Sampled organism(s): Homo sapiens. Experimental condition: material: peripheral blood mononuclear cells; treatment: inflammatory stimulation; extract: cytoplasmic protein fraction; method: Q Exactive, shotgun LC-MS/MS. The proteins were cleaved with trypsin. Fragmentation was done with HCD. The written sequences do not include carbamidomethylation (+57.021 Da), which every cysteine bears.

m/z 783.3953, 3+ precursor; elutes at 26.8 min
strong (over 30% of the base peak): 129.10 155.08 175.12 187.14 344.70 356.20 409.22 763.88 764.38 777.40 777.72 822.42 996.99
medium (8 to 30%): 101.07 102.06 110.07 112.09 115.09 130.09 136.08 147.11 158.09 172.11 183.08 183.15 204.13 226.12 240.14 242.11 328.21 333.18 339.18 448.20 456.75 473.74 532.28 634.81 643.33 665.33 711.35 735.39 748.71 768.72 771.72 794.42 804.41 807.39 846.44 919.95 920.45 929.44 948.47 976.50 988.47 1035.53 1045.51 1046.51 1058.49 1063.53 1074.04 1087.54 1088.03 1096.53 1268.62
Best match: QARPGPQSPGSPLEEERQTQR (99%)
PTMs: none; Chemical formula: C96H158N34O35; Monoisotopic mass: 2347.1629 Da; Error: +0.5 ppm; Share of listed intensity explained: 71%; Bond coverage: 12 of 20; Observed mass: 2347.164 Da
Marked peaks: 777.72: prec-17^3; 996.99: y18^2; 175.12: y1; 409.22: y6^2; 777.40: prec-18^3; 356.20: b3; 822.42: b8; 155.08: internal PG; 764.38: y13^2 13C; 344.70: y5^2; 763.88: y13^2; 1063.53: b11; 1268.62: y10-17; 807.39: y14^2; 112.09: imm(R-17); 532.28: y4; 1035.53: a11; 473.74: y7^2; 735.39: b7; 1058.49: y8-17; 794.42: a8; 226.12: internal PQ; 1088.03: b20^2 13C; 920.45: y16^2 13C; 929.44: y7-17; 976.50: b10; 101.07: a1; 643.33: y10^2; 634.81: y10-17^2; 804.41: b8-18; 242.11: internal SPG; 158.09: y1-17; 988.47: y18-17^2; 948.47: y17^2; 339.18: b3-17; 328.21: a3; 919.95: y16^2; 172.11: a2; 1046.51: b11-17; 183.08: b2-17; 1087.54: b20^2; 1045.51: b11-18; 102.06: imm(E)